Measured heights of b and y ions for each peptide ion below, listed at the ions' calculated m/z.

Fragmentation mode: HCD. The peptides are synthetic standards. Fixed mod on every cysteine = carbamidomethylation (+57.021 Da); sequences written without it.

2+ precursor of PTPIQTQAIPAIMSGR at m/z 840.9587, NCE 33
m/z 175.119, h 12, label y1 | m/z 199.108, h 14, label b2 |
m/z 232.140, h 2, label y2 | m/z 296.160, h 3, label b3 |
m/z 319.172, h 5, label y3 | m/z 409.245, h 6, label b4 |
m/z 450.213, h 7, label y4 | m/z 537.303, h 3, label b5 |
m/z 563.297, h 3, label y5 | m/z 634.334, h 3, label y6 |
m/z 731.387, h 100, label y7 | m/z 741.909, h 8, label y14 2+ |
m/z 792.432, h 4, label y15 2+ | m/z 844.471, h 25, label y8 |
m/z 915.508, h 38, label y9 | m/z 950.531, h 3, label b9 |
m/z 1043.567, h 34, label y10 | m/z 1144.614, h 65, label y11 |
m/z 1272.673, h 44, label y12 | m/z 1385.757, h 6, label y13 |
m/z 1482.810, h 11, label y14

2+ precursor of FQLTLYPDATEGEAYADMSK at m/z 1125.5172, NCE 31
m/z 147.113, h 6, label y1 | m/z 234.145, h 3, label y2 |
m/z 276.134, h 61, label b2 | m/z 365.185, h 6, label y3 |
m/z 389.218, h 17, label b3 | m/z 480.212, h 7, label y4 |
m/z 490.266, h 8, label b4 | m/z 551.249, h 11, label y5 |
m/z 603.350, h 11, label b5 | m/z 714.313, h 7, label y6 |
m/z 742.814, h 2, label y14 2+ | m/z 766.413, h 9, label b6 |
m/z 785.350, h 6, label y7 | m/z 824.346, h 8, label y15 2+ |
m/z 914.392, h 1, label y8 | m/z 971.414, h 13, label y9 |
m/z 1100.456, h 4, label y10 | m/z 1150.578, h 1, label b10 |
m/z 1201.504, h 5, label y11 | m/z 1272.541, h 11, label y12 |
m/z 1279.620, h 1, label b11 | m/z 1387.568, h 9, label y13 |
m/z 1484.621, h 100, label y14 | m/z 1536.722, h 1, label b14 |
m/z 1647.684, h 21, label y15 | m/z 1760.768, h 5, label y16 |
m/z 1861.816, h 1, label y17 | m/z 1974.900, h 1, label y18

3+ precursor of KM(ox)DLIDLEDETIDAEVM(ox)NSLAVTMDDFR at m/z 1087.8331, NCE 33
m/z 175.119, h 21, label y1 | m/z 322.187, h 72, label y2 |
m/z 391.165, h 8, label b3 | m/z 437.214, h 19, label y3 |
m/z 504.249, h 7, label b4 | m/z 552.241, h 10, label y4 |
m/z 617.333, h 26, label b5 | m/z 683.282, h 14, label y5 |
m/z 732.360, h 19, label b6 | m/z 774.361, h 12, label b13 2+ |
m/z 784.329, h 100, label y6 | m/z 845.444, h 13, label b7 |
m/z 883.398, h 62, label y7 | m/z 954.435, h 61, label y8 |
m/z 974.486, h 20, label b8 | m/z 1067.519, h 42, label y9 |
m/z 1154.532, h 33, label b20 2+ | m/z 1154.551, h 33, label y10 |
m/z 1218.556, h 15, label b10 | m/z 1268.594, h 27, label y11 |
m/z 1319.604, h 14, label b11 | m/z 1415.629, h 15, label y12 |
m/z 1432.688, h 10, label b12

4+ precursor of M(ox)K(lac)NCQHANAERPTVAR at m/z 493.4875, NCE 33
m/z 175.119, h 12, label y1 | m/z 246.156, h 3, label y2 |
m/z 272.166, h 5, label y5 2+ | m/z 345.224, h 2, label y3 |
m/z 348.159, h 5, label b2 | m/z 350.217, h 5, label y6 2+ |
m/z 407.886, h 23, label y11 3+ | m/z 414.738, h 3, label y7 2+ |
m/z 446.272, h 2, label y4 | m/z 450.257, h 17, label y8 2+ |
m/z 450.573, h 2, label y12 3+ | m/z 507.278, h 53, label y9 2+ |
m/z 542.797, h 100, label y10 2+ | m/z 611.326, h 61, label y11 2+ |
m/z 675.355, h 16, label y12 2+ | m/z 714.809, h 2, label b11 2+

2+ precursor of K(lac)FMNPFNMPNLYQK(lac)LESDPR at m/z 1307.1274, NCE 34
m/z 175.119, h 11, label y1 | m/z 272.172, h 100, label y2 |
m/z 348.192, h 12, label b2 | m/z 474.231, h 2, label y4 |
m/z 479.232, h 9, label b3 | m/z 593.275, h 4, label b4 |
m/z 603.273, h 3, label y5 | m/z 690.328, h 2, label b5 |
m/z 716.357, h 3, label y6 | m/z 837.396, h 2, label b6 |
m/z 916.473, h 2, label y7 | m/z 1044.532, h 2, label y8 |
m/z 1207.595, h 3, label y9 | m/z 1531.775, h 13, label y12 |
m/z 1662.816, h 2, label y13

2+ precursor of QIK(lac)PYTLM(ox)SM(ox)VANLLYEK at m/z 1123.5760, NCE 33
m/z 147.113, h 39, label y1 | m/z 242.150, h 48, label b2 |
m/z 276.155, h 26, label y2 | m/z 439.219, h 73, label y3 |
m/z 442.266, h 100, label b3 | m/z 552.303, h 48, label y4 |
m/z 665.387, h 21, label y5 | m/z 779.430, h 23, label y6 |
m/z 850.467, h 30, label y7 | m/z 949.535, h 11, label y8 |
m/z 1183.603, h 9, label y10 | m/z 1330.638, h 9, label y11 |
m/z 1804.886, h 10, label y15

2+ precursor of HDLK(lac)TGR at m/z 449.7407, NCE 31
m/z 175.119, h 12, label y1 | m/z 232.140, h 4, label y2 |
m/z 253.093, h 66, label b2 | m/z 267.156, h 1, label y4 2+ |
m/z 323.698, h 1, label y5 2+ | m/z 333.188, h 19, label y3 |
m/z 362.685, h 1, label b6 2+ | m/z 366.177, h 9, label b3 |
m/z 381.211, h 1, label y6 2+ | m/z 533.304, h 21, label y4 |
m/z 566.293, h 7, label b4 | m/z 646.388, h 59, label y5 |
m/z 667.341, h 2, label b5 | m/z 724.362, h 1, label b6 |
m/z 761.415, h 100, label y6

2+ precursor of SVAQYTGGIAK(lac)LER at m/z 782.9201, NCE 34
m/z 175.119, h 18, label y1 | m/z 187.108, h 48, label b2 |
m/z 258.145, h 15, label b3 | m/z 304.162, h 9, label y2 |
m/z 386.203, h 10, label b4 | m/z 417.246, h 13, label y3 |
m/z 549.267, h 4, label b5 | m/z 617.362, h 10, label y4 |
m/z 688.399, h 31, label y5 | m/z 801.483, h 9, label y6 |
m/z 858.504, h 25, label y7 | m/z 915.526, h 70, label y8 |
m/z 1016.573, h 100, label y9 | m/z 1179.637, h 87, label y10 |
m/z 1307.695, h 12, label y11 | m/z 1378.733, h 16, label y12

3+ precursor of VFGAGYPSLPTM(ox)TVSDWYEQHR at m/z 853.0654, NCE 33
m/z 175.119, h 62, label y1 | m/z 247.144, h 34, label b2 |
m/z 304.166, h 48, label b3 | m/z 312.178, h 22, label y2 |
m/z 375.203, h 8, label b4 | m/z 440.236, h 20, label y3 |
m/z 569.279, h 16, label y4 | m/z 595.287, h 11, label b6 |
m/z 732.342, h 23, label y5 | m/z 833.370, h 73, label y13 2+ |
m/z 889.912, h 18, label y14 2+ | m/z 892.456, h 18, label b9 |
m/z 918.422, h 42, label y6 | m/z 981.954, h 49, label y16 2+ |
m/z 1033.449, h 20, label y7 | m/z 1063.486, h 10, label y17 2+ |
m/z 1120.481, h 100, label y8 | m/z 1219.549, h 24, label y9 |
m/z 1320.597, h 40, label y10 | m/z 1568.680, h 11, label y12 |
m/z 1665.733, h 36, label y13

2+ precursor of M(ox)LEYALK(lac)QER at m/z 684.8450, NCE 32
m/z 175.119, h 45, label y1 | m/z 261.127, h 45, label b2 |
m/z 373.214, h 63, label y5 2+ | m/z 390.169, h 50, label b3 |
m/z 432.220, h 10, label y3 | m/z 553.233, h 3, label b4 |
m/z 624.270, h 2, label b5 | m/z 632.336, h 62, label y4 |
m/z 745.420, h 40, label y5 | m/z 816.457, h 67, label y6 |
m/z 979.521, h 73, label y7 | m/z 1108.563, h 100, label y8 |
m/z 1221.647, h 16, label y9

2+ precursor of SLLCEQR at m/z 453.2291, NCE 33
m/z 175.119, h 19, label y1 | m/z 201.123, h 32, label b2 |
m/z 296.629, h 3, label y4 2+ | m/z 303.178, h 20, label y2 |
m/z 314.207, h 2, label b3 | m/z 353.171, h 4, label y5 2+ |
m/z 432.220, h 18, label y3 | m/z 592.251, h 77, label y4 |
m/z 705.335, h 100, label y5 | m/z 818.419, h 2, label y6

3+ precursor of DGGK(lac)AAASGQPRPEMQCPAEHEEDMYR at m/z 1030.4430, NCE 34
m/z 173.056, h 11, label b2 | m/z 175.119, h 80, label y1 |
m/z 230.077, h 22, label b3 | m/z 430.193, h 86, label b4 |
m/z 469.223, h 85, label y3 | m/z 490.201, h 30, label y7 2+ |
m/z 501.230, h 29, label b5 | m/z 572.267, h 27, label b6 |
m/z 584.250, h 17, label y4 | m/z 638.767, h 39, label y10 2+ |
m/z 713.292, h 21, label y5 | m/z 842.335, h 15, label y6 |
m/z 979.394, h 59, label y7 | m/z 1108.436, h 13, label y8 |
m/z 1179.474, h 11, label y9 | m/z 1253.540, h 100, label b23 2+ |
m/z 1276.526, h 73, label y10